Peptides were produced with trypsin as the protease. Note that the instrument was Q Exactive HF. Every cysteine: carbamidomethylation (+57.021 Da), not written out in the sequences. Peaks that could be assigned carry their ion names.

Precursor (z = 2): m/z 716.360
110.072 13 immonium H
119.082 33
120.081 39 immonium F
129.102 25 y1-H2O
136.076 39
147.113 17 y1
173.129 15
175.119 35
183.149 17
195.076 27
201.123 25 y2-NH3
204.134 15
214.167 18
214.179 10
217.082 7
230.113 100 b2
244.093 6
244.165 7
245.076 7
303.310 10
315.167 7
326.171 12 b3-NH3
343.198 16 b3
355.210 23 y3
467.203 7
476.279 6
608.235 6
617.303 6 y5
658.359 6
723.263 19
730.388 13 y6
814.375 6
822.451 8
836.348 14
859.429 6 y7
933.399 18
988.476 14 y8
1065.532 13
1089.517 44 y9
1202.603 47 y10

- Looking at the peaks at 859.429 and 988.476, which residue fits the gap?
  A gap of 129.047 fits glutamate (E), residue mass 129.043.

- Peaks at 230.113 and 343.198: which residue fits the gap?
  Taking the difference yields 113.085, in agreement with leucine or isoleucine (L/I), residue mass 113.084.

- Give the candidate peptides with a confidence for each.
  TQLTEEIFDHAK (confidence 0.99)

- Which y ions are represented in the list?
  y1, y3, y5, y6, y7, y8, y9 and y10.

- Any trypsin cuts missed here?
  None were missed.